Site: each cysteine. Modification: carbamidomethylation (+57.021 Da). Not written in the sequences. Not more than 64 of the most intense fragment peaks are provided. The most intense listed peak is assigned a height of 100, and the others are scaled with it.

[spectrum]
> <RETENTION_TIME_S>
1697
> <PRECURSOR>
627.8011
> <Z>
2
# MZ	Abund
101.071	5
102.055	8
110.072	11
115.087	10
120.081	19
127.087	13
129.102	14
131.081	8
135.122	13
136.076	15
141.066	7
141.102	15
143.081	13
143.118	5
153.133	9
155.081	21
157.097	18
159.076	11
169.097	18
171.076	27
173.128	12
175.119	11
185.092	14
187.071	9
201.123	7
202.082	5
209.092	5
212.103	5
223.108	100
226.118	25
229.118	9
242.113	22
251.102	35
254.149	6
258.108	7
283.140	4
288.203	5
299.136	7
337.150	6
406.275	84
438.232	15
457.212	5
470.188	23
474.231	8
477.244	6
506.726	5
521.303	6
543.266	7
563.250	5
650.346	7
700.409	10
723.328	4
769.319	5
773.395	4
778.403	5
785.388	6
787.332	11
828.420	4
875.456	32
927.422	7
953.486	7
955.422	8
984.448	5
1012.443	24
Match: SYEPQEDPGVK(+6) (confidence 0.99)
Elemental formula: C48[13C]6H81N13O21 | Theoretical neutral mass: 1253.5871 Da | Error: +0.4 ppm | Share of listed intensity explained: 42% | Bonds covered: 7 of 10 | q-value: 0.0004 | From protein: Transaldolase (Taldo1, Q93092) | Residues: 205-215 | Measured neutral mass: 1253.588 Da | Order not fixed by the main ion series: S1-Y2, P8-V10
Peak assignments: 101.071 (Q immonium); 102.055 (E immonium); 135.122 (y1-H2O); 136.076 (Y immonium); 153.133 (y1); 223.108 (a2); 251.102 (b2); 254.149 (int. PGV); 406.275 (y4); 438.232 (y8++); 470.188 (int. PQED); 521.303 (y5); 650.346 (y6); 778.403 (y7); 875.456 (y8)

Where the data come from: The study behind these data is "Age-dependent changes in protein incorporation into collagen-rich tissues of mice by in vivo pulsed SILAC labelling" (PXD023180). organism=Mus musculus. Proteins were subjected to digestion with trypsin. Fragmentation used: HCD.